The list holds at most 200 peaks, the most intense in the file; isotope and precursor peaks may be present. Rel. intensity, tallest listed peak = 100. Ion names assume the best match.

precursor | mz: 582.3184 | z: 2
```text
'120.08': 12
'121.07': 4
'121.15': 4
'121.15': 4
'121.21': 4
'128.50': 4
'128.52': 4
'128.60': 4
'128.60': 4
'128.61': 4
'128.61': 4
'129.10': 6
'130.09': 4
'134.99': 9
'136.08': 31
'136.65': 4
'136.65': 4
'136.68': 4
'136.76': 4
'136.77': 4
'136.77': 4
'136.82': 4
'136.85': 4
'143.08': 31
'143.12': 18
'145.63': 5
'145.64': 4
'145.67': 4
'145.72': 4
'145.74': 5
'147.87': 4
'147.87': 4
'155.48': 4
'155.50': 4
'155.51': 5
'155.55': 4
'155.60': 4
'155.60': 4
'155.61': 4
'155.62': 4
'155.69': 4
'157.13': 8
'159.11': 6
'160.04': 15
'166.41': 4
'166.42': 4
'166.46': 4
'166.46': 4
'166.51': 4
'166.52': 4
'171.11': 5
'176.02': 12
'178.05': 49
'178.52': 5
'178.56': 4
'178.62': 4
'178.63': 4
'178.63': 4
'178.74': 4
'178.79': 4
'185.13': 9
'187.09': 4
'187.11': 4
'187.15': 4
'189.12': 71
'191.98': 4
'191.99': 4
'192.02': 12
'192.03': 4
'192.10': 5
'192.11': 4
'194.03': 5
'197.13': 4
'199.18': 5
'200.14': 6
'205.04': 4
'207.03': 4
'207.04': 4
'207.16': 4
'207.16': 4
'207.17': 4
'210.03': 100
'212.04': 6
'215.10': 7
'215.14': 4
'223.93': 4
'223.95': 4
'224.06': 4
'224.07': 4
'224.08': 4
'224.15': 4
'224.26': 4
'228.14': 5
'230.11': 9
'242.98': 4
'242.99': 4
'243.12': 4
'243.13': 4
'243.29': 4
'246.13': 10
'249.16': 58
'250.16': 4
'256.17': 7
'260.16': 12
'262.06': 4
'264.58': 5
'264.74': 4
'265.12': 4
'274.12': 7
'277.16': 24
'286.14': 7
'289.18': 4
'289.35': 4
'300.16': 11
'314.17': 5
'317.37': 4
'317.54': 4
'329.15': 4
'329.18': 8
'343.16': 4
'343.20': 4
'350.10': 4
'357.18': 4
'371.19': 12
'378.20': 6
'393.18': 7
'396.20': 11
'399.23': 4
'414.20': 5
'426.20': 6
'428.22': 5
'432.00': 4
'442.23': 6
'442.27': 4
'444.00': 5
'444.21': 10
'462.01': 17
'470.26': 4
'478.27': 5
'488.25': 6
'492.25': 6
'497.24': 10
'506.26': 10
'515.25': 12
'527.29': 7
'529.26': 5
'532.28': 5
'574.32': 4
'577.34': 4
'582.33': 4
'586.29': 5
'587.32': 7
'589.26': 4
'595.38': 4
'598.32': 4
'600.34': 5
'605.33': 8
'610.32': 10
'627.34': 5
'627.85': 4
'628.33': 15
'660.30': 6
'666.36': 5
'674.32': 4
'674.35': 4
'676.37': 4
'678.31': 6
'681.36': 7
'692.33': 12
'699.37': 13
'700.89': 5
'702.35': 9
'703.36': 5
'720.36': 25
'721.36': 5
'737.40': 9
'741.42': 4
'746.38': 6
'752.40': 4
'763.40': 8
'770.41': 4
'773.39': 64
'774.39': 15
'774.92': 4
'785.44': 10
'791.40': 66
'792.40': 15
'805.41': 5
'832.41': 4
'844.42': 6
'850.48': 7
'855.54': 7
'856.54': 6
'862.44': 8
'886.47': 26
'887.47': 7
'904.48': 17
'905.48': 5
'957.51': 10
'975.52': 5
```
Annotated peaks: immonium Y 136.08; y2-H2O 171.11; y2 189.12; internal GAV 228.14; internal TGA 230.11; a2 249.16; a2 isotope 250.16; internal AIA 256.17; y3 260.16; b2 277.16; internal AVD 286.14; internal DAI 300.16; internal TGAV 329.18; internal GAVD 343.16; internal AVDA 357.18; internal DAIA 371.19; b3 378.20; internal YTGA 393.18; internal VDAI 399.23; a5 478.27; b5-H2O 488.25; b5 506.26; a6 577.34; b6-H2O 587.32; b6 605.33; b7-H2O 702.35; b7-H2O isotope 703.36; b7 720.36; b7 isotope 721.36; a8 763.40; b8-H2O 773.39; b8-H2O isotope 774.39; b8 791.40; b8 isotope 792.40; b9-H2O 886.47; b9-H2O isotope 887.47; b9 904.48; b9 isotope 905.48; b10-H2O 957.51; b10 975.52
Best candidate: LYTGAVDAIAAV
Reliability: very high, 99%
Modifications: none; Elemental formula: C53H86N12O17; Theoretical neutral mass: 1162.6234 Da; Precursor error: -1.0 ppm; Matched intensity: 37%; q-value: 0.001; Species: Kuenenia stuttgartiensis; Precursor neutral mass: 1162.622 Da; Cleavage: one end was not made by the enzyme; Order not fixed by the main ion series: L1-Y2, G4-A5, A11-V12

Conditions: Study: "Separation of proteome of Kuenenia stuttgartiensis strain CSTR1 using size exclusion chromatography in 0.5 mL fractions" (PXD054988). The sample under study is from Candidatus Kuenenia stuttgartensis. Experimental condition: run type: fraction series; strain: CSTR1; material: cell extract; extract: size exclusion fraction F3 (0.5 mL); fraction: F3. Digestion protease: trypsin. Recorded with HCD fragmentation (instrument: Orbitrap Fusion).